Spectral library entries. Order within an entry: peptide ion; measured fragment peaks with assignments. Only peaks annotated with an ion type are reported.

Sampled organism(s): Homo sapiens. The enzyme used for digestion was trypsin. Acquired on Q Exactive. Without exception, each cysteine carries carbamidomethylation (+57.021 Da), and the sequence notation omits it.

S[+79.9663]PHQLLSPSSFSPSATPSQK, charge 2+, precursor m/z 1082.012
(129.102, 122) y(1)-H2O
(147.113, 96) y(1)
(304.140, 999) b(3)-H3PO4
(402.118, 110) b(3)
(432.199, 125) b(4)-H3PO4
(459.257, 665) y(4)
(530.174, 154) b(4)
(545.289, 103) b(5)-H3PO4
(560.306, 108) y(5)
(756.339, 144) b(6)
(815.434, 340) y(8)
(902.474, 117) y(9)
(1320.651, 689) y(13)
(1407.677, 484) y(14)
Estimated probability: 0.99

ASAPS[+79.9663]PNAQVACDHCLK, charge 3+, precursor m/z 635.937
(129.102, 272) y(1)-H2O
(131.081, 73) a(2)
(141.066, 184) b(2)-H2O
(147.112, 93) y(1)
(159.076, 202) b(2)
(200.104, 54) AQ internal
(212.103, 405) b(3)-H2O
(260.196, 65) y(2)
(265.058, 227) PS[+79.9663] internal
(279.145, 50) y(4)^2
(283.142, 64) PNA internal
(299.169, 52) AQV internal
(411.195, 68) PNAQ internal
(420.225, 190) y(3)
(452.190, 48) y(7)^2
(557.284, 308) y(4)
(559.569, 68) y(14)^3
(601.273, 261) y(10)^2
(607.282, 77) b(7)-H3PO4
(672.313, 177) y(5)
(675.248, 95) PS[+79.9663]PNAQ internal
(698.311, 58) y(12)-NH3^2
(706.823, 535) y(12)^2
(741.336, 222) y(13)-H3PO4^2
(781.318, 51) y(13)-H2O^2
(789.859, 54) y(14)-H3PO4^2
(832.344, 541) y(6)
(903.380, 999) y(7)
(984.427, 73) y(8)-H2O
(1002.451, 452) y(8)
(1113.475, 63) y(9)-NH3
(1130.514, 102) y(9)
(1201.546, 76) y(10)
Estimated probability: 0.99